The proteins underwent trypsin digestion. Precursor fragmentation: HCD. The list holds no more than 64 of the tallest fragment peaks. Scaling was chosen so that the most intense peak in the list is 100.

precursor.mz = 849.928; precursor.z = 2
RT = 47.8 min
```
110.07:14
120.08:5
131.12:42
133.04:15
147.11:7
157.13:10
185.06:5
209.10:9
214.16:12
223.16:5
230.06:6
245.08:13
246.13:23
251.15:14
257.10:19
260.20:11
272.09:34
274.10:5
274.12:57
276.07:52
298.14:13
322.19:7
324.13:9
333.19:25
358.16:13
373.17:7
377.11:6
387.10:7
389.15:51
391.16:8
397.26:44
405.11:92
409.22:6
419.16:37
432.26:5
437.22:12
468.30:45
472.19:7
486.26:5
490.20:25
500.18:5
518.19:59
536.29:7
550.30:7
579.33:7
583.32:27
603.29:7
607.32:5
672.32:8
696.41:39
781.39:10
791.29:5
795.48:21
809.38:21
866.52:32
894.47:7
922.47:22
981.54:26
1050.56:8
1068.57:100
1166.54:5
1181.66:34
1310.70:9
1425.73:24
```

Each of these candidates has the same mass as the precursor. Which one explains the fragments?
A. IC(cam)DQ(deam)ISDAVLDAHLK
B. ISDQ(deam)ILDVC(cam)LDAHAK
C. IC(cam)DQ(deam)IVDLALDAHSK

Chosen: A (IC(cam)DQ(deam)ISDAVLDAHLK). b and y ion matches: 16 for A, 1 for B and 8 for C.

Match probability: 0.99
Marked peaks:
| m/z | ion |
|---|---|
| 147.11 | y1 +K |
| 260.20 | y2 +L |
| 397.26 | y3 +H |
| 468.30 | y4 +A |
| 583.32 | y5 +D |
| 696.41 | y6 +L |
| 795.48 | y7 +V |
| 866.52 | y8 +A |
| 981.54 | y9 +D |
| 1068.57 | y10 +S |
| 1181.66 | y11 +I |
| 1310.70 | y12 +Q(deam) |
| 1425.73 | y13 +D |
| 274.12 | b2 +IC(cam) |
| 389.15 | b3 +D |
| 518.19 | b4 +Q(deam) |
| 1050.56 | y10-H2O |
| 500.18 | b4-H2O |
| 246.13 | a2 |
| 490.20 | a4 |
| 209.10 | int AH |
| 223.16 | int HL-CO |
| 245.08 | int DQ(deam) |
| 251.15 | int HL |
| 274.10 | int SDA |
| 276.07 | int C(cam)D |
| 322.19 | int AHL |
| 324.13 | int DAH |
| 358.16 | int DQ(deam)I |
| 373.17 | int SDAV |
| 405.11 | int C(cam)DQ(deam) |
| 437.22 | int LDAH |
| 110.07 | H immonium |
| 133.04 | C(cam) immonium |